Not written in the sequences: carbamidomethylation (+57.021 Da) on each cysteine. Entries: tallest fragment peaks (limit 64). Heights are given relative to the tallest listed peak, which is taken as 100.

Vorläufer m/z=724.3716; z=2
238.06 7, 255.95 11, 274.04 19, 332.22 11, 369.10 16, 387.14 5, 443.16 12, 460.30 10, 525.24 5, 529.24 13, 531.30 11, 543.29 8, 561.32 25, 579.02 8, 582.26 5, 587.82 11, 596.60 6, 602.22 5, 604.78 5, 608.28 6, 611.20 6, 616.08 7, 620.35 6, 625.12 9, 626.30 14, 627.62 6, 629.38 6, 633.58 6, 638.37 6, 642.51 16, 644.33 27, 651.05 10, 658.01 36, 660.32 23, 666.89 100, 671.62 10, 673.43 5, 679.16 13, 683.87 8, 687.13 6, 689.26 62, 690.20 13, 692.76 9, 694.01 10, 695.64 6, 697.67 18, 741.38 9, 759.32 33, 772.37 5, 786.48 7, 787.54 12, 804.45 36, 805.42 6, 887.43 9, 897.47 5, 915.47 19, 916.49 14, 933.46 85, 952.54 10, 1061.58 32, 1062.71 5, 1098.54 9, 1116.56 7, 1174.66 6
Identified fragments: y3 +GQK = 332.22, y4 +Q = 460.30, y5 +T = 561.32, y6 +K = 689.26, y7 +D = 804.45, y8 +E = 933.46, y9 +K = 1061.58, y9²⁺ = 531.30, y10 +L = 1174.66, y11²⁺ +T = 638.37, y12²⁺ +G = 666.89, b3 +DGT = 274.04, b4 +L = 387.14, b6 +KE = 644.33, b7 +D = 759.32, b8 +K = 887.43, b10 +TQ = 1116.56, y4-NH3 = 443.16, y5-H2O = 543.29, y7-H2O = 786.48, y8-H2O = 915.47, y11-H2O²⁺ = 629.38, y12-H2O²⁺ = 658.01, b4-H2O = 369.10, b6-H2O = 626.30, b7-H2O = 741.38, b10-H2O = 1098.54, y6 iso1 = 690.20, y7 iso1 = 805.42, y8-H2O iso1 = 916.49, y9 iso1 = 1062.71
Leading candidate: DGTLKEDKTQGQK
Chance of being right: 0.99
Molecular formula: C59H102N18O24 | Calculated mass: 1446.7314 Da | Precursor mass error: -1.9 ppm | Backbone bonds with an ion: 10 of 12 | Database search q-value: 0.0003 | Order not shown by the fragments: G11-K13

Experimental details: Species listed for the study: Mus musculus and Rattus norvegicus. Sample conditions: material: brain membrane fraction; treatment: affinity purification with anti-NRX1A; method: Orbitrap Elite, CID top10. The proteins had been digested by trypsin. Fragment m/z values are accurate only to about 0.5.